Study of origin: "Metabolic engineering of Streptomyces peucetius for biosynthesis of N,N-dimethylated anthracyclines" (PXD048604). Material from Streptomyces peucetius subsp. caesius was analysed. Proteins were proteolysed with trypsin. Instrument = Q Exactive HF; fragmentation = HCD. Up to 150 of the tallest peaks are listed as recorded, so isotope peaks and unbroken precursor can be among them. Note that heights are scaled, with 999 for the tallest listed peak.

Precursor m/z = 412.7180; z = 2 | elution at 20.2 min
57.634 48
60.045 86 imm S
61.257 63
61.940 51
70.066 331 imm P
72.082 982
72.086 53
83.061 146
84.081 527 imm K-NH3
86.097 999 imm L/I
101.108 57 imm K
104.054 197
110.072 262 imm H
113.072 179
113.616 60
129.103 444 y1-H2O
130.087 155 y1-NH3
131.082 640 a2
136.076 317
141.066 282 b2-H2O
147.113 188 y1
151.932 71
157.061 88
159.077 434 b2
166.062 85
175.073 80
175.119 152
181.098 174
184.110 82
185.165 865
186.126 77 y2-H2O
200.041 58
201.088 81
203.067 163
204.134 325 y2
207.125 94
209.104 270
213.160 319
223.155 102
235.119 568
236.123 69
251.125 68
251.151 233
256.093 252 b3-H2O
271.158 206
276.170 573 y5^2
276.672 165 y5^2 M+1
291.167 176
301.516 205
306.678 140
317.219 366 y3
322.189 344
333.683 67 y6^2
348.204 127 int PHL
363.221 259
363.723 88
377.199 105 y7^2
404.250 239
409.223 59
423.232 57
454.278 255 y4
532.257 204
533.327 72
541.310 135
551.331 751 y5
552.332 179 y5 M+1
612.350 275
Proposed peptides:
#1 ASDPHLGK (0.99)
PTMs: none
Formula: C35H57N11O12
Calculated mass: 823.4188 Da
Intensity explained: 48%
Backbone bonds with an ion: 7 of 7
Species: Streptomyces peucetius
Measured neutral mass: 823.421 Da
Cleavage: one end was not made by the enzyme